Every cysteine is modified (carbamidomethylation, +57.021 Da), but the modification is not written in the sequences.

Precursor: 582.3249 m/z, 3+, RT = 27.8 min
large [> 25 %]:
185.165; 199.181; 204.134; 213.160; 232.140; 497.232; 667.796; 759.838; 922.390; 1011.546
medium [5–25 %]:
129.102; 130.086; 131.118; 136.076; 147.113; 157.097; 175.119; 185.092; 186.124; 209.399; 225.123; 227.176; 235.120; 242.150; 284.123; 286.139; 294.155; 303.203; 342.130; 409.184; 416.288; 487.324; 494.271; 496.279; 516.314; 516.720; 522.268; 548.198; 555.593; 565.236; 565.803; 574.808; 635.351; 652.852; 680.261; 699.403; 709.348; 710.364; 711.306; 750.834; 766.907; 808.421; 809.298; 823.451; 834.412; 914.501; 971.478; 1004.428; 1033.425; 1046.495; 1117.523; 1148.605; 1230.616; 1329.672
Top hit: VLLDGVHPSQPDALVGK
Assignment confidence: 99%
Next best: -
Modifications: none | Molecular formula: C78H129N21O24 | Calculated mass: 1743.9519 Da | Precursor error: +0.5 ppm | Matched intensity: 42% | Measured neutral mass: 1743.953 Da
Fragment annotation: y1-H2O 129.102; y1-NH3 130.086; y1 147.113; a2 185.165; y2-H2O 186.124; y2 204.134; b2 213.160; internal PDA 284.123; internal LDG 286.139; internal GVH 294.155; y3 303.203; internal DGVH 409.184; y4 416.288; y5 487.324; internal PDALV 496.279; y11-H2O²⁺ 565.803; y11²⁺ 574.808; y13²⁺ 652.852; y7 699.403; y14²⁺ 710.364; y15²⁺ 766.907; y16²⁺ 823.451; y9 914.501; y10 1011.546; y11 1148.605; b13 1329.672

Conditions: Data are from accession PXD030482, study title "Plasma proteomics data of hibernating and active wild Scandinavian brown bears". The specimen is from Ursus arctos arctos. The sample: material: blood plasma (EDTA); extract: 50K MWCO filter permeate. Digestion protease: trypsin. Fragmentation was carried out by HCD, with Q Exactive HF as the instrument.